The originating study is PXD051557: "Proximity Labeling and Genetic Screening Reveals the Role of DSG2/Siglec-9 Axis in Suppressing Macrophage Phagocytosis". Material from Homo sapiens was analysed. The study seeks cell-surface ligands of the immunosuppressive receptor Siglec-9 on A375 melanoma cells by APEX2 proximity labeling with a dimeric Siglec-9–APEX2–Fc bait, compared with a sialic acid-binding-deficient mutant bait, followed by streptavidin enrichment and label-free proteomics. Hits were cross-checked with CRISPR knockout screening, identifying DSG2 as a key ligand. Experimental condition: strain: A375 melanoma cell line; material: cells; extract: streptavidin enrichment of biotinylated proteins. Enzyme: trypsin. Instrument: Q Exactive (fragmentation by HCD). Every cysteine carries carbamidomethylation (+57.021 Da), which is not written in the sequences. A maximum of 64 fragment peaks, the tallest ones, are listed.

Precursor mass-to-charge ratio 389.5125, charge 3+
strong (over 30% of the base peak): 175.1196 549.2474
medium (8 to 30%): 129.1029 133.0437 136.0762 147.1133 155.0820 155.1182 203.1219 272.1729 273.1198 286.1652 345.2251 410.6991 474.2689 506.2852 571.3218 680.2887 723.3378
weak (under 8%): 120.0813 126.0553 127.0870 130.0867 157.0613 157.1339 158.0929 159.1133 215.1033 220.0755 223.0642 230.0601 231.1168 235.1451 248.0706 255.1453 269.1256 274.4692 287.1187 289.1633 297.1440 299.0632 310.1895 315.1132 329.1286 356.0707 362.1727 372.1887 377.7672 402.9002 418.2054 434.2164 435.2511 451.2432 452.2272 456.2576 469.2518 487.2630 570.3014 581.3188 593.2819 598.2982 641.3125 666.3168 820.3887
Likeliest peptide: CSVPGCPHPR [0.99]
Mass error: +3.1 ppm
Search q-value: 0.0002
Peak identities: {"175.12": "y1", "506.29": "y4", "410.70": "y7(2+)", "723.34": "y6", "272.17": "y2", "133.04": "a1", "820.39": "y7", "158.09": "y1-17", "329.13": "b3-18", "315.11": "int PGC", "220.08": "a2", "248.07": "b2", "230.06": "b2-18", "666.32": "y5", "255.15": "y2-17", "362.17": "y6(2+)"}